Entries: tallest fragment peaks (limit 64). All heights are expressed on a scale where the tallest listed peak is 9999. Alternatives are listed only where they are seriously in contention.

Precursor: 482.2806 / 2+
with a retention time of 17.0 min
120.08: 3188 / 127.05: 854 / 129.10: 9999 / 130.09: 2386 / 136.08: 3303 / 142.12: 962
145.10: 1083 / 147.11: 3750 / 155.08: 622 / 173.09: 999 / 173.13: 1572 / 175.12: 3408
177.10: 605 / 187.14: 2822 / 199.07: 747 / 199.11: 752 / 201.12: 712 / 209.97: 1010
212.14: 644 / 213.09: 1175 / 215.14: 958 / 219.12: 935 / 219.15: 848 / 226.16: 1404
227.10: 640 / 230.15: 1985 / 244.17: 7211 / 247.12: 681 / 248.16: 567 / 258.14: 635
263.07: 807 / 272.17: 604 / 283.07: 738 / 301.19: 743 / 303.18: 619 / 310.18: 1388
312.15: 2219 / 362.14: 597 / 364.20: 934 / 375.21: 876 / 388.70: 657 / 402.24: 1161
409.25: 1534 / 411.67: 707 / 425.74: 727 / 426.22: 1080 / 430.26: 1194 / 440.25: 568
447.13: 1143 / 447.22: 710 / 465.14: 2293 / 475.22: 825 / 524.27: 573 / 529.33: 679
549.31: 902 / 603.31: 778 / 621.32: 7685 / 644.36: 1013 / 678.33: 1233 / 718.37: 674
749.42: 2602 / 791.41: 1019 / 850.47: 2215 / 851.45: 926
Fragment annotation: 147.11 is y1 | 310.18 is y2 | 409.25 is y3 | 524.27 is y4 | 621.32 is y5 | 749.42 is y6 | 375.21 is y6^2 | 850.47 is y7 | 425.74 is y7^2 | 215.14 is b2 | 129.10 is y1-18 | 130.09 is y1-17 | 603.31 is y5-18 | 187.14 is a2 | 312.15 is internal PDV | 440.25 is internal KPDV | 475.22 is internal PDVY | 136.08 is imm Y
Candidate peptides:
- ITKPDVYK 99%
Mods: none
Explained intensity: 46%
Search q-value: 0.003
Observed mass: 962.547 Da
Specificity: one end was not made by the enzyme
Residues the ladder does not order: none

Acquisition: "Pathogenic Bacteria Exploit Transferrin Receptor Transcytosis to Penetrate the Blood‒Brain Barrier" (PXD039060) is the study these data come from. Sample origin: Homo sapiens. Conditions of this sample: strain: HBMEC (human brain microvascular endothelial cells). Protease: trypsin. Acquisition details: instrument Q Exactive HF, fragmentation HCD.